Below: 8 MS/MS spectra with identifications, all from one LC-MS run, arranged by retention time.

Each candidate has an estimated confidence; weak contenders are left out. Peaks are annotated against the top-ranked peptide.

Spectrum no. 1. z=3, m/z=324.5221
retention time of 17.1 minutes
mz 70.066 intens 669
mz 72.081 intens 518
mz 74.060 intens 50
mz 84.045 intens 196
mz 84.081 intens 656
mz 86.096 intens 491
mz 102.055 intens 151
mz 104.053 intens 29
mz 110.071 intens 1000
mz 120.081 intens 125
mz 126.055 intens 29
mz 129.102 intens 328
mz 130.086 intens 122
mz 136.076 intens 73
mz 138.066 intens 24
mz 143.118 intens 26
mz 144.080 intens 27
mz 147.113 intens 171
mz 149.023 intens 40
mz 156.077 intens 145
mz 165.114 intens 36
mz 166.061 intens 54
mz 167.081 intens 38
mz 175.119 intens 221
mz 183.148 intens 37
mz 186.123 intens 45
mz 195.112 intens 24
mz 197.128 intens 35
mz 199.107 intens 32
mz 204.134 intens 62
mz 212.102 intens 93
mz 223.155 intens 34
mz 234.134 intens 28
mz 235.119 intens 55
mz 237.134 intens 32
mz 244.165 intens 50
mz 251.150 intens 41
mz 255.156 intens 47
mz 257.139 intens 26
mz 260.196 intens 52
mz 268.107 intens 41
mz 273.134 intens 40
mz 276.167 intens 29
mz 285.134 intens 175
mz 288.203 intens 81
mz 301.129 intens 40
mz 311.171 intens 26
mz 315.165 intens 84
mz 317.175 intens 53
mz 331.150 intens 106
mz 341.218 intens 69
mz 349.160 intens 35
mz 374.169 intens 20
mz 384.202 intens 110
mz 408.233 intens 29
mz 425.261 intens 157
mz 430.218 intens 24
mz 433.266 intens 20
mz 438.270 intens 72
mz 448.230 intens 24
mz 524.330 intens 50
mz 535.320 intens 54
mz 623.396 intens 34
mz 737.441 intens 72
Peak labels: 175.12 [y1 +R] | 288.20 [y2 +L] | 425.26 [y3 +H] | 524.33 [y4 +V] | 623.40 [y5 +V] | 737.44 [y6 +N] | 235.12 [b2 +HP] | 349.16 [b3 +N] | 448.23 [b4 +V] | 408.23 [y3-NH3] | 331.15 [b3-H2O] | 430.22 [b4-H2O] | 212.10 [int. PN] | 223.16 [int. HL-CO] | 237.13 [int. VH] | 251.15 [int. HL] | 311.17 [int. PNV] | 70.07 [imm(P)] | 72.08 [imm(V)] | 86.10 [imm(L/I)] | 110.07 [imm(H)]
Proposed peptides: {"HPNVVHLR": "very high, 99%"}

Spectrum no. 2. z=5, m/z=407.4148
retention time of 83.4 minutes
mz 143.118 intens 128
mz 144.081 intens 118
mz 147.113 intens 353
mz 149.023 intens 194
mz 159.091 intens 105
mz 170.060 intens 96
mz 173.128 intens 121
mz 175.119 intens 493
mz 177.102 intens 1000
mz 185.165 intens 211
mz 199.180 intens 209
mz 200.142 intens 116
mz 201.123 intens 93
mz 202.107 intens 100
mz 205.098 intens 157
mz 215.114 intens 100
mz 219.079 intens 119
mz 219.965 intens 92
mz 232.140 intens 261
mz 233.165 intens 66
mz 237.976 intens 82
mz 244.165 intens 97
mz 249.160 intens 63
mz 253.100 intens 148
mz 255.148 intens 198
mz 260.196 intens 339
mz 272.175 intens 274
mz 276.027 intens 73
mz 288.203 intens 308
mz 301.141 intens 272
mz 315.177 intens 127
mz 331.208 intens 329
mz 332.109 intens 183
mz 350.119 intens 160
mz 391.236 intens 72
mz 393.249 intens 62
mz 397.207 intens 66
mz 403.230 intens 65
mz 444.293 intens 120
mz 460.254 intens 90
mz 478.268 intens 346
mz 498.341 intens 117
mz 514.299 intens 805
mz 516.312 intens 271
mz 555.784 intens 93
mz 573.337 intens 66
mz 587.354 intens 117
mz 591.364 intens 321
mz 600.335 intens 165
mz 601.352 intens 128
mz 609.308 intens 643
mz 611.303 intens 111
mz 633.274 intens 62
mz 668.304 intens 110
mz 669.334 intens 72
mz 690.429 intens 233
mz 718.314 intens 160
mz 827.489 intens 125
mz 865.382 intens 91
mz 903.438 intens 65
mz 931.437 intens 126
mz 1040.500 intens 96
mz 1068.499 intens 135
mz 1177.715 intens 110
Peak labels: 175.12 [y1 +R] | 232.14 [y2 +G] | 331.21 [y3 +V] | 444.29 [y4 +I] | 591.36 [y5 +F] | 690.43 [y6 +V] | 827.49 [y7 +H] | 215.11 [y2-NH3]
Proposed peptides: {"AGFGIQHSVDGHHVFIVGR": "high, 90%"}

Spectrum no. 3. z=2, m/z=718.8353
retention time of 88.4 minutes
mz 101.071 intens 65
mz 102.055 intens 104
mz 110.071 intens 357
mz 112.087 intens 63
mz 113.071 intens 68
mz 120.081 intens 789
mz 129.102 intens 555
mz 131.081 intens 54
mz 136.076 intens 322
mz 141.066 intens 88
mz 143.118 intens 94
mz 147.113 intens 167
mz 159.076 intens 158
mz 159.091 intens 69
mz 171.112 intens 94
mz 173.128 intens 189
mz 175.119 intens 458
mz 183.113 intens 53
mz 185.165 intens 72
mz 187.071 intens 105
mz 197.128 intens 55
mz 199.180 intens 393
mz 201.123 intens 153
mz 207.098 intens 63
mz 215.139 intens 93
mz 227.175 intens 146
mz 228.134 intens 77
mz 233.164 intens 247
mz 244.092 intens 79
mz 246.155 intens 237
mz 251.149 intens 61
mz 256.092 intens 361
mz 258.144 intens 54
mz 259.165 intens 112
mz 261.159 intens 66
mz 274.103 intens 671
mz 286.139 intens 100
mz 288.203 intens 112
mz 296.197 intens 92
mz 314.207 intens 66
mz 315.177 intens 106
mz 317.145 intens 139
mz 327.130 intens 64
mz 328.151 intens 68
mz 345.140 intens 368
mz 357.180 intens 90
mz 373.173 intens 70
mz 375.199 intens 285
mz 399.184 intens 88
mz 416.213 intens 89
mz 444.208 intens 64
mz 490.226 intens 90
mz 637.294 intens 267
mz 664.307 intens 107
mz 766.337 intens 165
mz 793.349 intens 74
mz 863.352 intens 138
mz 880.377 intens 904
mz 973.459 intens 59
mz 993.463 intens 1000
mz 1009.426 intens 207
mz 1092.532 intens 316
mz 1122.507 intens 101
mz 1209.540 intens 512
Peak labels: 175.12 [y1 +R] | 246.16 [y2 +A] | 375.20 [y3 +E] | 490.23 [y4 +D] | 637.29 [y5 +F] | 766.34 [y6 +E] | 880.38 [y7 +N] | 993.46 [y8 +L] | 1092.53 [y9 +V] | 159.08 [b2 +AS] | 274.10 [b3 +D] | 345.14 [b4 +A] | 444.21 [b5 +V] | 863.35 [y7-NH3] | 141.07 [b2-H2O] | 256.09 [b3-H2O] | 327.13 [b4-H2O] | 131.08 [a2] | 317.15 [a4] | 416.21 [a5] | 143.12 [int. AV-CO] | 171.11 [int. AV] | 187.07 [int. DA] | 228.13 [int. LN] | 244.09 [int. NE] | 286.14 [int. DAV] | 373.17 [int. SDAV] | 102.06 [imm(E)] | 112.09 [imm(R-NH3)] | 120.08 [imm(F)]
Proposed peptides: {"ASDAVLNEFDEAR": "very high, 99%"}

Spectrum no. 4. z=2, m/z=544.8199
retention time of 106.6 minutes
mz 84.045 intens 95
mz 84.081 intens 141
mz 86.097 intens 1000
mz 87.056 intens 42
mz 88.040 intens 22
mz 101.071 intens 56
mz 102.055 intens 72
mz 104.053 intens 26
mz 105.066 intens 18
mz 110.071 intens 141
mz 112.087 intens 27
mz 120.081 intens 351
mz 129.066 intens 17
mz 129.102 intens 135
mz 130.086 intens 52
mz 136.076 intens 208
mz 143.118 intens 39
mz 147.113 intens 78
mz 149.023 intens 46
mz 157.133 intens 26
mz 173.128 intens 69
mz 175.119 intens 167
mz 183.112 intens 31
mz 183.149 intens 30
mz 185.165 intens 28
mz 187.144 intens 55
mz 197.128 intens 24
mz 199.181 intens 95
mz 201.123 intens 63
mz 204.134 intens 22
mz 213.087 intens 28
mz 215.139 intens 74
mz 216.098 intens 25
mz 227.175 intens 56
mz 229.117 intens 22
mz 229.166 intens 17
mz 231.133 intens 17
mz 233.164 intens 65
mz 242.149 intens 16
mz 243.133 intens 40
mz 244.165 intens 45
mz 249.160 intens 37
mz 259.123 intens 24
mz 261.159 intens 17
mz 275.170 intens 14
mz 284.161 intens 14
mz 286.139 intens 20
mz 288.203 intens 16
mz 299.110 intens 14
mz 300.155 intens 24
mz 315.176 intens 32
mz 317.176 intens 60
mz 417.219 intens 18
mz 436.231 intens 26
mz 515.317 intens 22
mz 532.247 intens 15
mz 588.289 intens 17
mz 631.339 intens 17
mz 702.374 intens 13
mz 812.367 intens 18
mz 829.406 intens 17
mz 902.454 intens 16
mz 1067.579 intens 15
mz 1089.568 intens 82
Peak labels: 147.11 [y1 +K] | 244.17 [y2 +P] | 243.13 [b2 +IE] | 300.16 [b3 +G] | 129.10 [y1-H2O] | 130.09 [y1-NH3] | 215.14 [a2] | 199.18 [int. LI-CO] | 227.18 [int. LI] | 84.05 [imm(E-H2O)] | 84.08 [imm(K-NH3)] | 86.10 [imm(L/I)] | 102.06 [imm(E)] | 120.08 [imm(F)]
Proposed peptides: {"IEGLIATFPK": "high, 90%"}

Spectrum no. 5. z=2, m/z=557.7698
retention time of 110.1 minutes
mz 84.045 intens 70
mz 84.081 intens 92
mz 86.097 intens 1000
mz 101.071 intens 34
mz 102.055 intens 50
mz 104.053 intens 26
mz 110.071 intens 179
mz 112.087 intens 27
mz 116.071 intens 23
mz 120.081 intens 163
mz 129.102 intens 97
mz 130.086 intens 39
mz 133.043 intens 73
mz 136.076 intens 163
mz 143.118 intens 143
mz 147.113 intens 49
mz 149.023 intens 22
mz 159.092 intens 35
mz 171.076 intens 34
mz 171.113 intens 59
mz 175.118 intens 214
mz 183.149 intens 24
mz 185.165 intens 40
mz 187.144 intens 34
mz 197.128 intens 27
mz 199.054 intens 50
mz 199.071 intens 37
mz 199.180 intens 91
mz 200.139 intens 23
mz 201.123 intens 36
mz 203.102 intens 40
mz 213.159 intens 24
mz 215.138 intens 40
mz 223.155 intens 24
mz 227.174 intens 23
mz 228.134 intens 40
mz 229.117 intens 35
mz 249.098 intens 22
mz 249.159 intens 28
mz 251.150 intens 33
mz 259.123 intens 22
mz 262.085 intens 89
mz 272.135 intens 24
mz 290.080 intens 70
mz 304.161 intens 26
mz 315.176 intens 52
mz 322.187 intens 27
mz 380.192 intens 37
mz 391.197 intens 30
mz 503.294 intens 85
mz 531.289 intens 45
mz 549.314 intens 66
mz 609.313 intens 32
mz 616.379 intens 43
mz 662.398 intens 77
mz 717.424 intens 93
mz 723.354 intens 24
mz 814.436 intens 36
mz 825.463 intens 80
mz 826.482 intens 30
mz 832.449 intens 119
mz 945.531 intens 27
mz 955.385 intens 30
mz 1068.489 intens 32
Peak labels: 175.12 [y1 +R] | 322.19 [y2 +F] | 549.31 [y4 +NL] | 662.40 [y5 +L] | 825.46 [y6 +Y] | 290.08 [b2 +C(cam)E] | 133.04 [a1] | 262.09 [a2] | 200.14 [int. LN-CO] | 228.13 [int. LN] | 391.20 [int. YLN] | 84.05 [imm(E-H2O)] | 86.10 [imm(L/I)] | 102.06 [imm(E)] | 112.09 [imm(R-NH3)] | 120.08 [imm(F)] | 136.08 [imm(Y)]
Proposed peptides: {"C(cam)EYLNLFR": "very high, 99%"}
Probably co-isolated: GLIDTITLNR, charge 2, m/z 558.32; its peaks: 171.11 [b2] | 503.29 [y4] | 616.38 [y5] | 717.42 [y6] | 832.45 [y7] | 945.53 [y8]

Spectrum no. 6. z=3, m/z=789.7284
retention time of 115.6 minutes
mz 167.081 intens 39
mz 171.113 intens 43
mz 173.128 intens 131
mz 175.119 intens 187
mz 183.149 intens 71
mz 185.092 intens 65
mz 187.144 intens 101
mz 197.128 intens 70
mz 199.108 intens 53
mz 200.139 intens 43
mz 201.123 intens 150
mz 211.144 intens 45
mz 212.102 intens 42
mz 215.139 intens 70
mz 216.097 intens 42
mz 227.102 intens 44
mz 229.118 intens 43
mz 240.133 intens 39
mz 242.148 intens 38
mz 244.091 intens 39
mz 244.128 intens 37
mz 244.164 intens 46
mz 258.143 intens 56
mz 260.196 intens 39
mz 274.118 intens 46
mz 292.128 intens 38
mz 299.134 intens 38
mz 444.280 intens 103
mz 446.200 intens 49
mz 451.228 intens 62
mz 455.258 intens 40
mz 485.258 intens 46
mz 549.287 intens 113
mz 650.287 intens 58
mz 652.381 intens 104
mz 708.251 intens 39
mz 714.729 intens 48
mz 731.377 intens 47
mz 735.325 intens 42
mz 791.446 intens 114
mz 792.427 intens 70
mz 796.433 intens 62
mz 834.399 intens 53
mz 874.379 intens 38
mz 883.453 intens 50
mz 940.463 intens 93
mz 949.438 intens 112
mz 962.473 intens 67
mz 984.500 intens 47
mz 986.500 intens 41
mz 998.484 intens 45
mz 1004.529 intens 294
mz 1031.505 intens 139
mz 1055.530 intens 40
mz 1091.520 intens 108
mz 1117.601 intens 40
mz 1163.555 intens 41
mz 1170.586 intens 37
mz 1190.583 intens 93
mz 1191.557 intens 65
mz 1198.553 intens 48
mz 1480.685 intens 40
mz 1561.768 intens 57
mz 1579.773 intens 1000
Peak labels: 175.12 [y1 +R] | 652.38 [y6] | 796.43 [y8 +GS] | 883.45 [y9 +S] | 984.50 [y10 +T] | 201.12 [b2 +TV] | 173.13 [a2]
Proposed peptides: {"TVPLGGHVSFDC(cam)LTSGSPPPSVR": "high, 90%"}

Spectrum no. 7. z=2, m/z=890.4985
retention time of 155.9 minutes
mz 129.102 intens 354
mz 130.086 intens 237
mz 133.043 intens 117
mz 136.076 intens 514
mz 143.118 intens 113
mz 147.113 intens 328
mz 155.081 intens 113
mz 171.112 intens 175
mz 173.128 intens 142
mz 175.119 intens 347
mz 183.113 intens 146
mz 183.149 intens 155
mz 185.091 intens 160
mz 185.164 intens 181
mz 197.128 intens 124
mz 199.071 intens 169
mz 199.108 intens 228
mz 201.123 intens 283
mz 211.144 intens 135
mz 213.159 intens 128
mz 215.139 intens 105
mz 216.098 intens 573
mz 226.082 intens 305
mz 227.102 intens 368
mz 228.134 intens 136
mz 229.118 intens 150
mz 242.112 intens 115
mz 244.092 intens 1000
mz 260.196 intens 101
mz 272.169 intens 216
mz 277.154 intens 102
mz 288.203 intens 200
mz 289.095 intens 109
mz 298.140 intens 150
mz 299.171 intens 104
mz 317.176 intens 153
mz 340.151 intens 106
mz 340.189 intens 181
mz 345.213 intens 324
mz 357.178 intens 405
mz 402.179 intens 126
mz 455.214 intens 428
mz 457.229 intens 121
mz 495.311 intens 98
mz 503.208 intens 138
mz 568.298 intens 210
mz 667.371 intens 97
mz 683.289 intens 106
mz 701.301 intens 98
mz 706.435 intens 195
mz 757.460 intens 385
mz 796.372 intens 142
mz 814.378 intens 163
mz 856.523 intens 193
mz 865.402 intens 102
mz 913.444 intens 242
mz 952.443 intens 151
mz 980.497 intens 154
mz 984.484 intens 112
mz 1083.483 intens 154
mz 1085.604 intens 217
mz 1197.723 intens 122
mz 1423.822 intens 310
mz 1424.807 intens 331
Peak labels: 147.11 [y1 +K] | 260.20 [y2 +I] | 757.46 [y7] | 856.52 [y8 +V] | 1197.72 [y11 +LDI] | 1423.82 [y13 +PE] | 244.09 [b2 +NE] | 357.18 [b3 +I] | 129.10 [y1-H2O] | 130.09 [y1-NH3] | 226.08 [b2-H2O] | 340.15 [b3-NH3] | 216.10 [a2] | 340.19 [int. EIP] | 455.21 [int. PELD] | 568.30 [int. PELDI] | 667.37 [int. PELDIV]
Proposed peptides: {"NEIPELDIVGQQLAIK": "high, 90%"}
Probably co-isolated: NHSFQSLVATTAETVMSNYNEPTK, charge 3, m/z 890.42; its peaks: 345.21 [y3] | 701.30 [b6] | 865.40 [y7] | 952.44 [y8] | 984.48 [b9] | 1083.48 [y9]

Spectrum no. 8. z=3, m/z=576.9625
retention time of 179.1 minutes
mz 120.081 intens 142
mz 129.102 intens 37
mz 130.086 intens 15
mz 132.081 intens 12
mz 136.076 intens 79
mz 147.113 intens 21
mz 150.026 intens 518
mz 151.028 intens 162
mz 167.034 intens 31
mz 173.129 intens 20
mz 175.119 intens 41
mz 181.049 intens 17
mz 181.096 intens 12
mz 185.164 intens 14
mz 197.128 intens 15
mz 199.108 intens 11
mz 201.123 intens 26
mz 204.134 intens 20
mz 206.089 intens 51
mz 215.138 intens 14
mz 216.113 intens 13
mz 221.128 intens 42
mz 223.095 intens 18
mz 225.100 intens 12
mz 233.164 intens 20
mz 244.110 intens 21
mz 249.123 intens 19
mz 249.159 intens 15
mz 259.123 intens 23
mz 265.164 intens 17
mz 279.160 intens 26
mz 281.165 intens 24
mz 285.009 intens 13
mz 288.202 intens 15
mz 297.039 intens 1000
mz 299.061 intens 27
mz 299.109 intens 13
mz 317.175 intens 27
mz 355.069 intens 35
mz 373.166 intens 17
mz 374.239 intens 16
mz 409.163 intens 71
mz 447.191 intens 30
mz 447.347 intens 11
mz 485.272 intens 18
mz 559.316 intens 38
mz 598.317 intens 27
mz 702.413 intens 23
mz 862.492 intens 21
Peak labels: 147.11 [y1 +K] | 204.13 [y2 +G] | 374.24 [y4 +GL] | 702.41 [y7 +SLQ] | 244.11 [b2 +GW] | 129.10 [y1-H2O] | 130.09 [y1-NH3] | 485.27 [y5-NH3] | 216.11 [a2] | 120.08 [imm(F)] | 136.08 [imm(Y)]
Proposed peptides: {"GWAPTFFGYSLQGLGK": "high, 90%"}

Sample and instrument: The sample was obtained from Schistosoma mansoni. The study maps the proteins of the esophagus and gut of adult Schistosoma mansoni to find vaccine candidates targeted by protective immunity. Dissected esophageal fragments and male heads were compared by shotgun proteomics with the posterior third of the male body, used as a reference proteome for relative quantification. Experimental condition: material: male head; time: adult, 45 days after mouse infection; sex: male. For digestion, trypsin was used.